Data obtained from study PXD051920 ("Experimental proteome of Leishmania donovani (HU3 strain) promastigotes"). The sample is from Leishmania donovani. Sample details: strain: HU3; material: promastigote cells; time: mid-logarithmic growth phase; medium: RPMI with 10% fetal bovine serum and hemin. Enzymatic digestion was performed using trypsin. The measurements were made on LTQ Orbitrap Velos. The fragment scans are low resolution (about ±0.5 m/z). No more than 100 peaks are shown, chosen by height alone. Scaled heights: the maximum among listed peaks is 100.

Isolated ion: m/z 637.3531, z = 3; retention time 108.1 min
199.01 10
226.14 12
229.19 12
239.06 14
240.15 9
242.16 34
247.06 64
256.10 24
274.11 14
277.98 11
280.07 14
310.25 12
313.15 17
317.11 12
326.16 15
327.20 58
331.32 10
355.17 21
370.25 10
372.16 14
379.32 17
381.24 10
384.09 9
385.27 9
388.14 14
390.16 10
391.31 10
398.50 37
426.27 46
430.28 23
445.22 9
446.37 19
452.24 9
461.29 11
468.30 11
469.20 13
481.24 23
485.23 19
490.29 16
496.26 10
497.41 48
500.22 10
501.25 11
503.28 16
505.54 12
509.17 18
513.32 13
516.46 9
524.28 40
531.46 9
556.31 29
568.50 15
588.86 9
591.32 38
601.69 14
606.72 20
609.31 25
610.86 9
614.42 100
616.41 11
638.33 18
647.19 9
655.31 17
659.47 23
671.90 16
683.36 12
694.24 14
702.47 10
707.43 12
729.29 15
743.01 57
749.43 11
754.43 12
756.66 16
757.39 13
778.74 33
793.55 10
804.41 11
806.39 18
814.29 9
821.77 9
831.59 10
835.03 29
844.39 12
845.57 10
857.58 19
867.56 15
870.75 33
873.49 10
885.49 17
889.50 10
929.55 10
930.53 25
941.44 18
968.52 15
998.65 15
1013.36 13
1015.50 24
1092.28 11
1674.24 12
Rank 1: VAALAAADAEATLKPAEAAR [99%]
Mods: none
Chemical formula: C82H140N24O28
Monoisotopic mass: 1909.0269 Da
Precursor error: +5.5 ppm
Share of listed intensity explained: 31%
Bond coverage: 10 of 19
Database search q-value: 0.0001
Order not shown by the fragments: V1-A2, E10-A16, A18-R20
Peak identities: 242.16 is b3, 317.11 is y3, 327.20 is a4, 355.17 is b4, 426.27 is b5, 446.37 is y4, 497.41 is b6, 500.22 is y5-NH3, 568.50 is b7, 614.42 is y6 or y12^2, 671.90 is y13^2, 683.36 is b8, 707.43 is y14^2, 743.01 is y15^2, 754.43 is b9, 778.74 is y16^2, 835.03 is y17^2, 870.75 is y18^2